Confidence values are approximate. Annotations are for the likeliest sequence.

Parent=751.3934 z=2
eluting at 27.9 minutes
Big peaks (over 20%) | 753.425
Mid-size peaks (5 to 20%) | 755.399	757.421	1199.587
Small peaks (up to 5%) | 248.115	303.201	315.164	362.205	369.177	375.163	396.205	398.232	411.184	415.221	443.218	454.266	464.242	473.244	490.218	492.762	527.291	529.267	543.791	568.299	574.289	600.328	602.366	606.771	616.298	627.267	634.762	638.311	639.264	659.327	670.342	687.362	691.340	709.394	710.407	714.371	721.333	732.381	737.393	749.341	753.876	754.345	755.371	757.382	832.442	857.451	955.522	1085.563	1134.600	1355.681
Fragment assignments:
* 303.201 = y3+ +VGK
* 832.442 = y8+
* 670.342 = b6+
* 757.382 = b7+ +S
* 955.522 = b9+ +VV
* 1199.587 = b11+ +ED
* 1355.681 = b13+ +VG
* 529.267 = y5-H2O+
* 1085.563 = y11-H2O+
Sequences that fit:
#1 LREEAASVVEDVGK	90%
Precursor error: -4.1 ppm | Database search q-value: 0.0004 | Measured neutral mass: 1500.772 Da | Stretches of unproven order: L1-A6, E10-D11, V12-G13

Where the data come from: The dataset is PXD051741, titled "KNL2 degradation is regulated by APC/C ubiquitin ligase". Biological source: Arabidopsis thaliana. Experimental condition: extract: IgG bead affinity purification, in-gel tryptic digest. The protease here was trypsin. Acquisition instrument: maXis.